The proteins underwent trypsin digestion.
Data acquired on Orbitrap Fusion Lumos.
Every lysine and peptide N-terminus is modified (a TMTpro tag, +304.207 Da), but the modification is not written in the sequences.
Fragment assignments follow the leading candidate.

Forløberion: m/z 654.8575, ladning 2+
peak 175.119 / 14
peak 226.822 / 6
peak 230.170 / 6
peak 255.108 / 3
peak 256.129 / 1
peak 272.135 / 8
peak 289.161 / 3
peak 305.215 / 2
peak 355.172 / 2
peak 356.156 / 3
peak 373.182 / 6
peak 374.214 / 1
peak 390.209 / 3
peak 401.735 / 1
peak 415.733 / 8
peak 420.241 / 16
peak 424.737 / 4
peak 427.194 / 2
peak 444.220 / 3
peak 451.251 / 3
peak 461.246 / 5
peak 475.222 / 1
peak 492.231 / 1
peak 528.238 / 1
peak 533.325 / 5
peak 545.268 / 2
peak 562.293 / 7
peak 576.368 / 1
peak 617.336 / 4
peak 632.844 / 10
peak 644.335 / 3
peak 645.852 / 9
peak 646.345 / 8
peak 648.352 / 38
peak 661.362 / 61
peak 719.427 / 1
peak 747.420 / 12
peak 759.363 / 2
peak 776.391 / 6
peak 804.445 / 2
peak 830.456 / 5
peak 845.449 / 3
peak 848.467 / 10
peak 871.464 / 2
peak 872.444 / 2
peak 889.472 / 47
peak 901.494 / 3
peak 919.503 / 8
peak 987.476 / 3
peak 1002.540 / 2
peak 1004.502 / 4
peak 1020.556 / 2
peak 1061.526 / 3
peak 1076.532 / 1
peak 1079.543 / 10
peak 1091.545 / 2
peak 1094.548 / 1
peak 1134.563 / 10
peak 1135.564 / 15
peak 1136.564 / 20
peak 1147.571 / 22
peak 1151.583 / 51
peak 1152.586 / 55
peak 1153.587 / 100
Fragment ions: {"y1+ +R": 175.119, "y2+ +N": 289.161, "y3+ +T": 390.209, "y4+ +A": 461.246, "y5+ +T": 562.293, "y6+ +V": 661.362, "y7+ +D": 776.391, "y8+ +L": 889.472, "b1+ +D": 420.241, "b2+ +L": 533.325, "b3+ +D": 648.352, "b4+ +V": 747.420, "b5+ +T": 848.467, "b6+ +A": 919.503, "b7+ +T": 1020.556, "y2-NH3+": 272.135, "y3-NH3+": 373.182, "y4-NH3+": 444.220, "y5-NH3+": 545.268, "y6-NH3+": 644.335, "y7-NH3+": 759.363, "y8-H2O+": 871.464, "y8-NH3+": 872.444, "b5-H2O+": 830.456, "b6-H2O+": 901.494, "b7-H2O+": 1002.540, "a4+": 719.427, "precursor-H2O++": 645.852, "precursor-NH3++": 646.345, "cleaved tag": 305.215}
Peptide: DLDVTATNR 99%
Elemental formula: C48[13C]7H94N14[15N]2O20
Mass error: -0.1 ppm
Intensity explained: 45%
Precursor neutral mass: 1307.700 Da
Order not fixed by the main ion series: none